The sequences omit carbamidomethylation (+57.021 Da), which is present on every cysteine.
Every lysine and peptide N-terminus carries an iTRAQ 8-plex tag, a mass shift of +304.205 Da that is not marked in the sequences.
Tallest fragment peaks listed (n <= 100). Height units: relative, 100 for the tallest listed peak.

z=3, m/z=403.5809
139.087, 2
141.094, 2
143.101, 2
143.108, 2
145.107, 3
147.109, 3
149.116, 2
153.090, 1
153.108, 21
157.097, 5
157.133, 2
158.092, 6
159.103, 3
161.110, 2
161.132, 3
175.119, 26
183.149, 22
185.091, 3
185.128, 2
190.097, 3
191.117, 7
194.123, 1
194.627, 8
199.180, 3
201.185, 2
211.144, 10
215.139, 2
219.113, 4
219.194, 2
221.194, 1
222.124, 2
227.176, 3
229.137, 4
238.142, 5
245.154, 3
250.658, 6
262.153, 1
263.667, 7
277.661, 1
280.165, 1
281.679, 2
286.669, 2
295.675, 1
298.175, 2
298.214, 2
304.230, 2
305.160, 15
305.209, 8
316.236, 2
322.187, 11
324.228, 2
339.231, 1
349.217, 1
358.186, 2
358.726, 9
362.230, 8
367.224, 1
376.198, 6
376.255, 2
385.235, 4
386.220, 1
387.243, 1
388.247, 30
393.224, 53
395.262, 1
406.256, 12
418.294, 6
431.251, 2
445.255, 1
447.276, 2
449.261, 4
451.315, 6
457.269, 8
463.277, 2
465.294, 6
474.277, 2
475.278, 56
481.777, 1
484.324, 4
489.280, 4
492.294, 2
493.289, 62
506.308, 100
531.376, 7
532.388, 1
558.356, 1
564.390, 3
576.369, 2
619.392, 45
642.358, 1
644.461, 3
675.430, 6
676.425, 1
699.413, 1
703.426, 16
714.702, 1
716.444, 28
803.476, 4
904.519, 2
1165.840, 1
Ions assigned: 175.119 [y1] | 322.187 [y2] | 393.224 [y3] | 506.308 [y4] | 619.392 [y5] | 716.444 [y6] | 358.726 [y6++] | 803.476 [y7] | 406.256 [b1] | 493.289 [b2] | 703.426 [b4] | 158.092 [y1-NH3] | 305.160 [y2-NH3] | 376.198 [y3-NH3] | 489.280 [y4-NH3] | 699.413 [y6-NH3] | 475.278 [b2-H2O] | 465.294 [a2] | 675.430 [a4] | 157.097 [internal SP-CO] | 157.133 [internal LA-CO] | 183.149 [internal PL-CO] | 185.091 [internal SP] | 185.128 [internal LA] | 191.117 [internal AF-CO] | 199.180 [internal LL-CO] | 211.144 [internal PL] | 219.113 [internal AF] | 227.176 [internal LL] | 280.165 [internal SPL-H2O] | 298.175 [internal SPL] | 298.214 [internal LLA] | 324.228 [internal PLL] | 395.262 [internal PLLA]
Possible sequences:
#1 TSPLLAFR (prob. 99%)
Elemental formula: C49[13C]7H93N14[15N]O14; Calculated mass: 1207.7232 Da; Matched intensity: 70%; Species: Phaeodactylum tricornutum; Residues the ladder does not order: none

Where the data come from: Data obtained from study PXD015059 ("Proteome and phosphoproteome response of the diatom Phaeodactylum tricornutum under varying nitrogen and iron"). The analysed material came from Phaeodactylum tricornutum. Sample details: material: cells. The digest was prepared with trypsin. Analysis was carried out on LTQ Orbitrap Velos.